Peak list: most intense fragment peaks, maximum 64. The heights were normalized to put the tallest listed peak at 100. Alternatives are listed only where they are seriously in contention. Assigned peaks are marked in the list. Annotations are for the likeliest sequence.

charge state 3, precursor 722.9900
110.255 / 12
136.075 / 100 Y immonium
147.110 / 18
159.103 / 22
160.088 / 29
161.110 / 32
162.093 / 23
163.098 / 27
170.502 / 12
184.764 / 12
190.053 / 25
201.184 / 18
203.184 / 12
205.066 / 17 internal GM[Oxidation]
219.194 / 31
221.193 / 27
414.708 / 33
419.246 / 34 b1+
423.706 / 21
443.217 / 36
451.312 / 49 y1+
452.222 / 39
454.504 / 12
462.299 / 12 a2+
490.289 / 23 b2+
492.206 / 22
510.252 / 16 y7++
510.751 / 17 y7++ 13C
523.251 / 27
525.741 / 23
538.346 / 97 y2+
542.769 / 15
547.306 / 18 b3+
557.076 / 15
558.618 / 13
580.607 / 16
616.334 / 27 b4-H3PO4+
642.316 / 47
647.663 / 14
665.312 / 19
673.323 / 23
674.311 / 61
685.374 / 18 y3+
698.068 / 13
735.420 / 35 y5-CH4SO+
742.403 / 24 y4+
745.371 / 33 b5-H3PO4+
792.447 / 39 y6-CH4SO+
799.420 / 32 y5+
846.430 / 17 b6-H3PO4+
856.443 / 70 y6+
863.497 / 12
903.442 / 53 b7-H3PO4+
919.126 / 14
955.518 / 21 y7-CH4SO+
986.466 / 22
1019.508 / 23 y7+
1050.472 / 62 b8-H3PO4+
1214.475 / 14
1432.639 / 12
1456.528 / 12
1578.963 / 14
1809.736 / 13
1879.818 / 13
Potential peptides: {"[iTRAQ8plex]-NAGS[Phospho]ETGM[Oxidation]YGGGM[Oxidation]SK[iTRAQ8plex]": "good"}
Error: -4.7 ppm
Share of listed intensity explained: 49%
Precursor neutral mass: 2165.948 Da

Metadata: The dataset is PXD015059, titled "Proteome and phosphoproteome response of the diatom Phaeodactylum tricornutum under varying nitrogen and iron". Origin (species): Phaeodactylum tricornutum. Sample conditions: material: cells; fraction: fraction 2. Instrument of acquisition: LTQ Orbitrap Velos.